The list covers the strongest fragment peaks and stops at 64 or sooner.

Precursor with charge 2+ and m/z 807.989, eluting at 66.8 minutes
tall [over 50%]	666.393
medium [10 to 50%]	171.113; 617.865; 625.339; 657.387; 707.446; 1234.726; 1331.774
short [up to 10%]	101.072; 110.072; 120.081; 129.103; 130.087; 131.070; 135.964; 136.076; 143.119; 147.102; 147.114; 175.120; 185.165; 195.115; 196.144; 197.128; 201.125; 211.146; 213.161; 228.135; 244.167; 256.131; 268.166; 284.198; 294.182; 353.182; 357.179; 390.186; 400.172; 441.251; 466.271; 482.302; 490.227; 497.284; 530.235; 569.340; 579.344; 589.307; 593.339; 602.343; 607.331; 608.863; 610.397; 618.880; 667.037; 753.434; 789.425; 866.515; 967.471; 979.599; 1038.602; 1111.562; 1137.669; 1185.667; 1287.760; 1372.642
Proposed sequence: GLIPPGTLLKPSFFK
Certainty: 0.99
Alternatives: none in contention
Formula: C80H127N17O18; Intensity explained: 70%; Cleavages seen: 11 of 14; Protein's organism: Saccharomyces cerevisiae
Interpreted peaks:
- 120.081: imm(F)
- 129.103: y1-H2O
- 130.087: y1-NH3
- 143.119: a2
- 147.114: y1
- 171.113: b2
- 195.115: int. PP
- 211.146: int. IP
- 256.131: int. PGT
- 284.198: b3
- 294.182: y2
- 353.182: int. PPGT
- 441.251: y3
- 466.271: int. PPGTL
- 482.302: int. PGTLL
- 569.340: y10++
- 607.331: y5-H2O
- 608.863: y11-H2O++
- 610.397: int. PGTLLK
- 617.865: y11++
- 625.339: y5
- 657.387: y12-H2O++
- 666.393: y12++
- 753.434: y6
- 866.515: y7
- 979.599: y8
- 1137.669: y10
- 1234.726: y11
- 1331.774: y12

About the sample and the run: Species of origin: Saccharomyces cerevisiae. The study screens AMPylated (and phosphorylated) proteins in yeast mitochondria from wild-type cells and cells lacking the SelO-family AMPylase Fmp40. Percoll-purified mitochondria from both strains were analysed label-free, alongside Trx3-myc pull-downs from both backgrounds. A role for Atp16 serine 29 modification in ATP synthase coupling was then tested with point mutants. Conditions of this sample: material: mitochondria; genotype: wild type; method: Orbitrap Exploris 480, DDA positive mode. Enzyme used for proteolysis: trypsin. Fragmented using HCD.